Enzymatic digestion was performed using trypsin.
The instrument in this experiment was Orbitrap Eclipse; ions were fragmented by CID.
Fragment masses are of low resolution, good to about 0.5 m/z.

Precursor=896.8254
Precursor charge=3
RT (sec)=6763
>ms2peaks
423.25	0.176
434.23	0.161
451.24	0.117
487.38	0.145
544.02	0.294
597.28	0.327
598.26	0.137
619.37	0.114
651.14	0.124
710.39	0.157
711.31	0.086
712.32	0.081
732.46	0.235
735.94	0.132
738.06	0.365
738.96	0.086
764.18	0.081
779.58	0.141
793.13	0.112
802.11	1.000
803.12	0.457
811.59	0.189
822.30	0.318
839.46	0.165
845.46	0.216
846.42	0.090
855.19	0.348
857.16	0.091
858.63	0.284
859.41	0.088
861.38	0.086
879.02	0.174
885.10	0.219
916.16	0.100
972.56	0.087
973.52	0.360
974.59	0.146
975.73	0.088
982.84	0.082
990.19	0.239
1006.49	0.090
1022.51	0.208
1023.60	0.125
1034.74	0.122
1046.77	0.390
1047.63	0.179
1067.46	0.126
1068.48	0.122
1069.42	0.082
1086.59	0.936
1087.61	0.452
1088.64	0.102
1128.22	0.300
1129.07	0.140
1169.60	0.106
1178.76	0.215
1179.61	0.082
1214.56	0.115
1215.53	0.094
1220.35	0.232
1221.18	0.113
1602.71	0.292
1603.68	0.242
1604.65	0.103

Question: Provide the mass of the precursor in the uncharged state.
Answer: Evaluating 3 × (m/z − 1.00728) gives 2687.454 Da.

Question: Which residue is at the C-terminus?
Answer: That is arginine (R).

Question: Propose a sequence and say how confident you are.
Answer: [TMTpro]-VTNLLQLPQYFDLEIYTTGR
Certainty: 99%

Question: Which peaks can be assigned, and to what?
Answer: 434.23 (y4); 597.28 (y5); 598.26 (y5 M+1); 619.37 (b3); 710.39 (y6); 711.31 (y6 M+1); 732.46 (b4); 738.06 (b10^2+); 802.11 (y13^2+); 811.59 (b11^2+); 822.30 (y7-NH3); 839.46 (y7); 845.46 (b5); 846.42 (b5 M+1); 858.63 (y14^2+); 973.52 (b6); 974.59 (b6 M+1); 990.19 (b14^2+); 1046.77 (b15^2+); 1067.46 (y9); 1086.59 (b7); 1087.61 (b7 M+1); 1128.22 (b16^2+); 1169.60 (b17-H2O^2+); 1178.76 (b17^2+); 1214.56 (y10); 1215.53 (y10 M+1); 1220.35 (b18-H2O^2+); 1602.71 (y13); 1603.68 (y13 M+1)

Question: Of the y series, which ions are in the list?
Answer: y4, y5, y6, y7, y9, y10, y13 and y14.